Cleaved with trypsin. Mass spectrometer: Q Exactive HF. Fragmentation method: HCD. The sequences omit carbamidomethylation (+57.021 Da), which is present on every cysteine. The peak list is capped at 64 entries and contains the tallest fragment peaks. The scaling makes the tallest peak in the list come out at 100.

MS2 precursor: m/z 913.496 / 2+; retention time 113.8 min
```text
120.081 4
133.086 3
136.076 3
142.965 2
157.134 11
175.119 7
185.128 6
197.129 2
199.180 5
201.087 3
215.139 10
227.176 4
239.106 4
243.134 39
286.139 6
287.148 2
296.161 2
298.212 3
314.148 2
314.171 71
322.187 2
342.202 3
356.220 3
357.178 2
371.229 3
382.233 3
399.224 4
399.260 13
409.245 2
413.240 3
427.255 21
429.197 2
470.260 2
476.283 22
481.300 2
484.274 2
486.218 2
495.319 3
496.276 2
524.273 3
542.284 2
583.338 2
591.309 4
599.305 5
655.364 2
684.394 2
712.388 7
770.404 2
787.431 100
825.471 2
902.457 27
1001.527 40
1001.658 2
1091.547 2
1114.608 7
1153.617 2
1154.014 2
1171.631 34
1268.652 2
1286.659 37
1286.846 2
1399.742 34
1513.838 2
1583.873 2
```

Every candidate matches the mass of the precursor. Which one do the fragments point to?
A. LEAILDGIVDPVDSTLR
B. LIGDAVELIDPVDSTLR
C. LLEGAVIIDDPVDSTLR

(A)
Compare the matched b and y ions: 17 for A, 8 for B and 10 for C.

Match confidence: near certain
Annotation:
ion	m/z
y1	175.12
y4	476.28
y5	591.31
y7	787.43
y8	902.46
y9	1001.53
y10	1114.61
y11	1171.63
y12	1286.66
y13	1399.74
y15	1583.87
b2	243.13
b3	314.17
b4	427.26
b6	655.36
b7	712.39
b8	825.47
y7-NH3	770.40
y11-H2O	1153.62
y12-H2O	1268.65
b3-H2O	296.16
b4-H2O	409.25
a2	215.14
a4	399.26
a7	684.39
int AI-CO	157.13
int AI	185.13
int PV	197.13
int IL-CO	199.18
int EA	201.09
int IL	227.18
int LDG	286.14
int AIL	298.21
int ILD	342.20
int ILDG	399.22
int AILD	413.24